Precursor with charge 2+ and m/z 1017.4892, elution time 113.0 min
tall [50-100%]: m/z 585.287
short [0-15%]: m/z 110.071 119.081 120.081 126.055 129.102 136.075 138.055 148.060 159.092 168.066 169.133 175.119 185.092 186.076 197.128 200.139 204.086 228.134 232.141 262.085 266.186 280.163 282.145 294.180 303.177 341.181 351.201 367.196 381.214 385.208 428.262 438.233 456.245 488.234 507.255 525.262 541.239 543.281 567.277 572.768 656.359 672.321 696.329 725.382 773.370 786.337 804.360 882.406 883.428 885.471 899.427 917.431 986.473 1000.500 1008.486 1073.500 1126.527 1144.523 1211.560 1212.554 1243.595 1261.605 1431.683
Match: TC(cam)PSISSAISSAVTSPPVGSE
Certainty: very likely, 90%
Theoretical neutral mass: 2032.9623 Da
Precursor error: +0.8 ppm
Share of listed intensity explained: 65%
Bonds covered: 8 of 20
Protein: Calcium-transporting ATPase (Atp2b4, F7AAP4)
Taxon: Mus musculus
Observed mass: 2032.964 Da
Assignments:
| m/z | ion |
|---|---|
| 148.06 | y1 |
| 169.13 | int(PV-CO) |
| 185.09 | int(PS) |
| 197.13 | int(PV) |
| 262.09 | b2 |
| 282.15 | int(SPP) |
| 294.18 | int(PPV) |
| 341.18 | int(PVGS) |
| 351.20 | int(PPVG) |
| 381.21 | int(SPPV) |
| 385.21 | int(PSIS) |
| 438.23 | int(PPVGS) |
| 488.23 | y5 |
| 541.24 | b5-H2O |
| 567.28 | y6-H2O |
| 585.29 | y6 |
| 672.32 | y7 |
| 773.37 | y8 |
| 786.34 | b8-H2O |
| 804.36 | b8 |
| 899.43 | b9-H2O |
| 917.43 | b9 |
| 1008.49 | prec-H2O²⁺ |
| 1073.50 | b11-H2O |
| 1144.52 | b12-H2O |
| 1243.60 | b13-H2O |
| 1261.61 | b13 |
| 1431.68 | b15-H2O |

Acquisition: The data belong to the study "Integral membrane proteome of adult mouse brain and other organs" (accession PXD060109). The analysed material came from Mus musculus. The sample: genotype: wild type; material: forebrain; extract: integral membrane fraction (carbonate-extracted); time: adult. The protease here was trypsin.